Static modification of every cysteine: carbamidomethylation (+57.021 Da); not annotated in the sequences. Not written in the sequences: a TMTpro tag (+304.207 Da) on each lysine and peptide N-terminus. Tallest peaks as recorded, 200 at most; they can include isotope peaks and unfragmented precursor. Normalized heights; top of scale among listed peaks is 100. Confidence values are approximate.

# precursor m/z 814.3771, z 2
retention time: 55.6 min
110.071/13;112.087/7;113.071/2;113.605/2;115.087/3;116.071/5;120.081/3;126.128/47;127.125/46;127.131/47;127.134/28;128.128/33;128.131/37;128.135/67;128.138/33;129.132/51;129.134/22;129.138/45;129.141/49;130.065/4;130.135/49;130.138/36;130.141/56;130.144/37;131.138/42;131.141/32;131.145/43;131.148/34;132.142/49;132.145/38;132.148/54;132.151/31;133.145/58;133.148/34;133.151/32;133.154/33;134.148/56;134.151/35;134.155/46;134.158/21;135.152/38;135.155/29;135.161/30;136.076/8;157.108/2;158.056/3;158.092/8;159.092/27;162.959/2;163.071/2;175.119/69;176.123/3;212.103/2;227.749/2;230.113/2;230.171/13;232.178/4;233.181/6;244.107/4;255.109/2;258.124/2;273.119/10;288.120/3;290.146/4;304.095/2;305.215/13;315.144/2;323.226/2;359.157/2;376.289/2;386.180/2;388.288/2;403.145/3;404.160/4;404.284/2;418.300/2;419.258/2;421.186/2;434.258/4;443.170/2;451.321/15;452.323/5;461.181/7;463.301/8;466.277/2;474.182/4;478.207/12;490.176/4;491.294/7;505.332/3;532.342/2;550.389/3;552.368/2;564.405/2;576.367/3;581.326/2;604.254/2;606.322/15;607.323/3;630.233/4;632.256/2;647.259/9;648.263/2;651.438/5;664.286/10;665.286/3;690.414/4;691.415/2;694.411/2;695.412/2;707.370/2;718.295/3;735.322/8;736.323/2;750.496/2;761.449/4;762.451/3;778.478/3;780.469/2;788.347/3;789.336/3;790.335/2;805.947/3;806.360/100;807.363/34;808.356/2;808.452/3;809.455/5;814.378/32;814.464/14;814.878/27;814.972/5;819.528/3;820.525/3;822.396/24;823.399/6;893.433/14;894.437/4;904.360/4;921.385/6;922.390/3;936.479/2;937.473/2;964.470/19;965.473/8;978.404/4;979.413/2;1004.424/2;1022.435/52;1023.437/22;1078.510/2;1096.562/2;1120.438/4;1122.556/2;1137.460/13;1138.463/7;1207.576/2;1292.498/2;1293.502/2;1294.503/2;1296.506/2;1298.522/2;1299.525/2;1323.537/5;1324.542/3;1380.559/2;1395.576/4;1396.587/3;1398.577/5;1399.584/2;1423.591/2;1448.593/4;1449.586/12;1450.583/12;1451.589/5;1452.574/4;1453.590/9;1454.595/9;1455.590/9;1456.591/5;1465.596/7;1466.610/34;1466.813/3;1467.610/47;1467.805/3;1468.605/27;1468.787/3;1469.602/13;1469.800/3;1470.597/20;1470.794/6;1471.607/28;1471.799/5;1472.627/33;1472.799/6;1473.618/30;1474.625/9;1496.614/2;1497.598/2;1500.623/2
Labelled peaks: 112.09 -> Imm-R-NH3, 126.13 -> reporter, 127.13 -> reporter, 127.13 -> reporter, 127.13 -> reporter, 128.13 -> reporter, 128.13 -> reporter, 128.14 -> reporter, 128.14 -> reporter, 129.13 -> reporter, 129.13 -> reporter, 129.14 -> reporter, 129.14 -> reporter, 130.14 -> reporter, 130.14 -> reporter, 130.14 -> reporter, 130.14 -> reporter, 131.14 -> reporter, 131.14 -> reporter, 131.15 -> reporter, 131.15 -> reporter, 132.14 -> reporter, 132.15 -> reporter, 132.15 -> reporter, 132.15 -> reporter, 133.15 -> reporter, 133.15 -> reporter, 133.15 -> reporter, 133.15 -> reporter, 134.15 -> reporter, 134.15 -> reporter, 134.16 -> reporter, 134.16 -> reporter, 135.15 -> reporter, 135.16 -> reporter, 135.16 -> reporter, 157.11 -> y1-H2O, 158.09 -> y1-NH3, 159.09 -> Imm-W, 175.12 -> y1, 176.12 -> y1 M+1, 244.11 -> int(WG), 258.12 -> int(AW), 273.12 -> y2-NH3, 288.12 -> int(TDA), 290.15 -> y2, 304.10 -> int(GMD), 305.22 -> tag ion, 315.14 -> int(AWG), 359.16 -> y6-H2O^2, 386.18 -> int(AAWG), 403.15 -> int(DTDA), 404.16 -> y3-NH3, 421.19 -> y3, 461.18 -> y4-NH3, 463.30 -> a1, 478.21 -> y4, 490.18 -> int(WGMD), 491.29 -> b1, 606.32 -> b2, 607.32 -> b2 M+1, 647.26 -> y5-NH3, 648.26 -> y5-NH3 M+1, 664.29 -> y5, 665.29 -> y5 M+1, 707.37 -> b3, 718.30 -> y6-NH3, 735.32 -> y6, 736.32 -> y6 M+1, 788.35 -> y7-H2O, 789.34 -> y7-NH3, 790.34 -> y7-NH3 M+1, 806.36 -> y7, 807.36 -> y7 M+1, 814.38 -> precursor^2, 814.88 -> precursor^2 M+1, 822.40 -> b4, 823.40 -> b4 M+1, 893.43 -> b5, 894.44 -> b5 M+1, 904.36 -> y8-NH3, 921.39 -> y8, 922.39 -> y8 M+1, 936.48 -> a6, 964.47 -> b6, 965.47 -> b6 M+1, 1004.42 -> y9-H2O, 1022.44 -> y9, 1023.44 -> y9 M+1, 1120.44 -> y10-NH3, 1137.46 -> y10, 1138.46 -> y10 M+1, 1207.58 -> b8
First choice: WDTDAAWGMDR
ID confidence: 99%
Formula: C65[13C]7H103N17[15N]2O22S
Error: -1.5 ppm
Share of listed intensity explained: 77%
Organism: Homo sapiens
Precursor neutral mass: 1626.740 Da

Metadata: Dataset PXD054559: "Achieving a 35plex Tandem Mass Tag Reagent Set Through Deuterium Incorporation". Organism of origin: Homo sapiens. Conditions of this sample: material: cells. Digest: trypsin. Fragmentation | HCD.